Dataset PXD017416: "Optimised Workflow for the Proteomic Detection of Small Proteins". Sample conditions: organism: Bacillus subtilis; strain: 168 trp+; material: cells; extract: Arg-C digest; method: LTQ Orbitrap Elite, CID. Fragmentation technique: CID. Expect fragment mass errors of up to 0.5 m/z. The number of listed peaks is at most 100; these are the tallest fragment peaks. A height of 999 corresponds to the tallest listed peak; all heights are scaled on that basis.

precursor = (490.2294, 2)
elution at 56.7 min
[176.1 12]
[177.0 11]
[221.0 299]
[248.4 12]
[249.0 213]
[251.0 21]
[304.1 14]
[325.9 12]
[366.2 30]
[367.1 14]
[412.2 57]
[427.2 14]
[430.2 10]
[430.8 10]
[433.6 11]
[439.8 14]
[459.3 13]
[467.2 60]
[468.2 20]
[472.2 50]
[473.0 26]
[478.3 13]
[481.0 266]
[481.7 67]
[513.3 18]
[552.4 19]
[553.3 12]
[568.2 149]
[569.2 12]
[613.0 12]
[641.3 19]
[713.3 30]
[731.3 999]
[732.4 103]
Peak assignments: 221.0 a2, 249.0 b2, 366.2 y5^2+, 412.2 b3, 467.2 y3, 468.2 y3 13C, 481.0 p-18^2+, 568.2 y4, 569.2 y4 13C, 713.3 y5-18, 731.3 y5, 732.4 y5 13C
Candidate: TFYTYER
Probability: 0.99
Mods: none
Chemical formula: C46H62N10O14
Calculated mass: 978.4447 Da
Explained intensity: 85%
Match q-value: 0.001
Precursor neutral mass: 978.444 Da
Cleavage: one end was not made by the enzyme